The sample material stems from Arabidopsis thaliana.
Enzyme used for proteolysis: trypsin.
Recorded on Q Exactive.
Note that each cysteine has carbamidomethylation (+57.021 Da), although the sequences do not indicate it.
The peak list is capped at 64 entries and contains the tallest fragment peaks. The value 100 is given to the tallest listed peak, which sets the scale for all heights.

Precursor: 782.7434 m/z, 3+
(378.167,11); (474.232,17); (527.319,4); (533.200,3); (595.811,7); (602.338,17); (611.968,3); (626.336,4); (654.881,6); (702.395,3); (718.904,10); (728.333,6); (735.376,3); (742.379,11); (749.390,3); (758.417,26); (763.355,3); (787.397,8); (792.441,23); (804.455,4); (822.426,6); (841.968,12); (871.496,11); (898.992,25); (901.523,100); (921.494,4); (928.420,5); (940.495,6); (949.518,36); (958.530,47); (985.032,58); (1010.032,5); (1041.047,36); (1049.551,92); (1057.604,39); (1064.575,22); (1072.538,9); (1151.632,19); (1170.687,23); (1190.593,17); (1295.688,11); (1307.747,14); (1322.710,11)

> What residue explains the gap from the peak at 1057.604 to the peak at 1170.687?
The gap is 113.083, which matches leucine or isoleucine (L/I), residue mass 113.084.

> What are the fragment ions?
mz,ion
474.23,y4
758.42,y7
871.50,y8
958.53,y9
1057.60,y10
1170.69,y11
1307.75,y12
718.90,y13²⁺
792.44,y14²⁺
841.97,y15²⁺
898.99,y16²⁺
949.52,y17²⁺
985.03,y18²⁺
1049.55,y19²⁺
378.17,b3
1041.05,y19-NH3²⁺

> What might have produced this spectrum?
TFEATNVFEHLVSIGVKPDSR
Match probability: 0.99